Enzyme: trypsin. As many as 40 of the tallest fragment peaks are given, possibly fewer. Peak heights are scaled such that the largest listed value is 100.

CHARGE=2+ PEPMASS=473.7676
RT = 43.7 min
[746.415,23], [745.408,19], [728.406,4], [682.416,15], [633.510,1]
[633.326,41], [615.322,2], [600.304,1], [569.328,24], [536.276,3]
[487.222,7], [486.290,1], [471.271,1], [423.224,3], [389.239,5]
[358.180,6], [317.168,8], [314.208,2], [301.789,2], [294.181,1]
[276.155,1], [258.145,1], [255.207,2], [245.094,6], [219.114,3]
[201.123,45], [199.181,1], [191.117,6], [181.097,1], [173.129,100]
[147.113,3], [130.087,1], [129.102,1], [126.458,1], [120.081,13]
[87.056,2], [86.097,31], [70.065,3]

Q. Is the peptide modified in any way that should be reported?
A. Yes, it carries oxidation on M5.

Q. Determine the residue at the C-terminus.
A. That is lysine (K).

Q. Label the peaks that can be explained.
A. y1 = 147.113; y2 = 276.155; y3 = 389.239; y4 = 536.276; y5 = 633.326; y5(2+) = 317.168; y6 = 746.415; b2 = 201.123; b3 = 314.208; y1-18 = 129.102; y1-17 = 130.087; y2-18 = 258.145; y5-64 = 569.328; y5-18 = 615.322; y6-64 = 682.416; y6-18 = 728.406; a2 = 173.129; int PM(ox) = 245.094; int LPM(ox) = 358.180; int PM(ox)LE = 487.222; imm(P) = 70.065; imm(L/I) = 86.097

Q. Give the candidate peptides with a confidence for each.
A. SILPM(ox)LEK
Confidence: 99%
Other possibilities: none in contention